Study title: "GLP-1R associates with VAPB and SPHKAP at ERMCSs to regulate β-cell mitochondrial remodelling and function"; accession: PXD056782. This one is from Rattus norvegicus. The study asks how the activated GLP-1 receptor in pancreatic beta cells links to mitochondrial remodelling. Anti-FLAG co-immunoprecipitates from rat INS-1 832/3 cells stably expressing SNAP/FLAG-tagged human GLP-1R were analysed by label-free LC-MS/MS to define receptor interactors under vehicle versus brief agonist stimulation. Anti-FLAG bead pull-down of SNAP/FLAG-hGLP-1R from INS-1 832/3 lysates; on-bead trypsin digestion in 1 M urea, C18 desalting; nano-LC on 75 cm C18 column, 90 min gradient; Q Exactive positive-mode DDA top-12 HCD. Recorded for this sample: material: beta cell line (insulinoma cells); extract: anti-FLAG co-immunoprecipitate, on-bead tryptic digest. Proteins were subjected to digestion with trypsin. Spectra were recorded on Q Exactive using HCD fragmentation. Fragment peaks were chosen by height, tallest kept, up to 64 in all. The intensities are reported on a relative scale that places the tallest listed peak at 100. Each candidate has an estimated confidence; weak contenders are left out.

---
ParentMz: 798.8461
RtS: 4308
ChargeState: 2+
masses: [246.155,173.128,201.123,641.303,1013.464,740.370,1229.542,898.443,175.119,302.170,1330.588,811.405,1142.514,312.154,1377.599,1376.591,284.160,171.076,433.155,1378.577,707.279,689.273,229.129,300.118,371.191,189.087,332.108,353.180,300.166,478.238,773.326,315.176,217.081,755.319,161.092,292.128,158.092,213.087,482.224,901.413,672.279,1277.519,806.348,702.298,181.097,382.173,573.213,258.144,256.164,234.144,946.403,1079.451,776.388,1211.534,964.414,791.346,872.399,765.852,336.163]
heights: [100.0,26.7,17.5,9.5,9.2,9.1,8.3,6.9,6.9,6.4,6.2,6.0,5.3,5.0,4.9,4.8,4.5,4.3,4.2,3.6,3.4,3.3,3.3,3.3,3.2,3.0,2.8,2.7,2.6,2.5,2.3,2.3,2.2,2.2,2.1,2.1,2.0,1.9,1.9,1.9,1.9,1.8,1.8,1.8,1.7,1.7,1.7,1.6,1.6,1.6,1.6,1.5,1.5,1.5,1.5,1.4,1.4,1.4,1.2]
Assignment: SLTSEDSAVYYC(diox)AR [strong, 85%]
Theoretical neutral mass: 1595.6774 Da | Error: +0.2 ppm | Order not fixed by the main ion series: S1-L2, S4-E5, S7-A8, Y10-C12
Identified fragments: y2 = 246.155, a2 = 173.128, b2 = 201.123, y1 = 175.119, b3 = 302.170, b3-H2O = 284.160, TS-H2O internal = 171.076, TSED internal = 433.155, y5 = 707.279, y2-NH3 = 229.129, b4-H2O = 371.191, TS internal = 189.087, SED internal = 332.108, b8-H2O = 773.326, SE internal = 217.081, TS-CO internal = 161.092, y1-NH3 = 158.092, y6 = 806.348, b7-H2O = 702.298, SAV internal = 258.144, y8-H2O = 946.403, y9 = 1079.451, y8 = 964.414, b8 = 791.346, b9-H2O = 872.399